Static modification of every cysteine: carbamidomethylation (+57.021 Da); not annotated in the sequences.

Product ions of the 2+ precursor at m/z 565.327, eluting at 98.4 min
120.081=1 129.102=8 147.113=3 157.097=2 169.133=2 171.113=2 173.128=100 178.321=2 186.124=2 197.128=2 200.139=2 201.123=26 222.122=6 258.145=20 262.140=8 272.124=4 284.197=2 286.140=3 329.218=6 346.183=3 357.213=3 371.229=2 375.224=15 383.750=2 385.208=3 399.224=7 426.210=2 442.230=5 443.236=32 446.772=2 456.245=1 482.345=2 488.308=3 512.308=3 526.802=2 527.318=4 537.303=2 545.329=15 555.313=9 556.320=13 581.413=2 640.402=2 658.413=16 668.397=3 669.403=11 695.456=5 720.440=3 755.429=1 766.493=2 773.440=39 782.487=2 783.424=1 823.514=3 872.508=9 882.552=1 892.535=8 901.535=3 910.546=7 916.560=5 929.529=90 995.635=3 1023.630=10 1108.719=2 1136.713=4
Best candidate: SLGVDLGIIDK (prob. 0.99)
Mods: none
Formula: C50H88N12O17
Calculated mass: 1128.6390 Da
Intensity explained: 72%
Bonds covered: 9 of 10
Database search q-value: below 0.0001
Precursor neutral mass: 1128.639 Da
Order not fixed by the main ion series: S1-L2
Fragment ions: [(129.102, "y1-H2O"), (147.113, "y1"), (157.097, "GV internal"), (171.113, "LG internal"), (173.128, "a2"), (201.123, "b2"), (258.145, "b3"), (262.140, "y2"), (272.124, "GVD internal"), (284.197, "LGI internal"), (286.140, "DLG internal"), (329.218, "a4"), (357.213, "b4"), (375.224, "y3"), (385.208, "LGVD internal"), (399.224, "DLGI internal"), (488.308, "y4"), (527.318, "y5-H2O"), (545.329, "y5"), (556.320, "prec-H2O^2"), (640.402, "y6-H2O"), (658.413, "y6"), (755.429, "b8"), (773.440, "y7"), (872.508, "y8"), (929.529, "y9")]
Likely co-fragmented peptide: RLLVVGGAGSLLLPGGGR [z=3] - y4 346.183, y5 443.236, b4 482.345, b5 581.413, y7 669.403, b7 695.456, b8 766.493, y8 782.487, b9 823.514, b10 910.546, b11 1023.630, b12 1136.713

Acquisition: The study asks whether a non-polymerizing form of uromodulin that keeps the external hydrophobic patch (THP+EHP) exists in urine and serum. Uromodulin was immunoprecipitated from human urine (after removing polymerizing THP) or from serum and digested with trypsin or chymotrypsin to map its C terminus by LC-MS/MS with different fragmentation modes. Protease for the digest: trypsin. Peptide fragmentation: HCD.